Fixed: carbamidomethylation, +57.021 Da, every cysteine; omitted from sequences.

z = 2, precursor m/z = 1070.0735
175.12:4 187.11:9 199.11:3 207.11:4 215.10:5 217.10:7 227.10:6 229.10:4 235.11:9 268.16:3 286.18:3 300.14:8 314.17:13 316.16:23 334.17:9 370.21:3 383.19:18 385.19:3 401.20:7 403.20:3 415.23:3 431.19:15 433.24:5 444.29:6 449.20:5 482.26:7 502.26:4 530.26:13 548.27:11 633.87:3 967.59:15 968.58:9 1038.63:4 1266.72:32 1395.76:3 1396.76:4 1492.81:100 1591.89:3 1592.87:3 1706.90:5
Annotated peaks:
- y1 +R, 175.12
- y4 +VLG, 444.29
- y9, 967.59
- y10 +A, 1038.63
- y12 +PM, 1266.72
- y12++, 633.87
- y13 +E, 1395.76
- y14 +P, 1492.81
- y15 +V, 1591.89
- y16 +D, 1706.90
- b2 +FS, 235.11
- b3 +V, 334.17
- b4 +V, 433.24
- b5 +D, 548.27
- b2-H2O, 217.10
- b3-H2O, 316.16
- b4-H2O, 415.23
- b5-H2O, 530.26
- a2, 207.11
- int SV, 187.11
- int PE-CO, 199.11
- int VD, 215.10
- int PE, 227.10
- int PM, 229.10
- int SVV-H2O, 268.16
- int SVV, 286.18
- int PMA, 300.14
- int VVD, 314.17
- int SVVD, 401.20
- y13 isotope, 1396.76
Candidates:
1) FSVVDVPEPMAPAIIEVLGR (confident, 99%)
Mods: none | Mass error: -5.7 ppm | Matched intensity: 82% | Bonds covered: 11 of 19 | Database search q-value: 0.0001 | Protein's organism: Nitrospira moscoviensis | Order not fixed by the main ion series: F1-S2, P9-M10, P12-E16, V17-G19

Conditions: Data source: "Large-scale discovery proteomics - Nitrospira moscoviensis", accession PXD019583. The sample material stems from Nitrospira moscoviensis. Conditions of this sample: run type: fraction series; strain: M-1; genome: NZ_CP011801.1; material: cells; medium: NOB mineral salts medium with nitrite; setting: membrane bioreactor, steady state; extract: soluble protein fraction, high pH reversed-phase fractionated; fraction: high pH fraction 7. Digestion: trypsin. Tandem mass spectra were obtained on Q Exactive.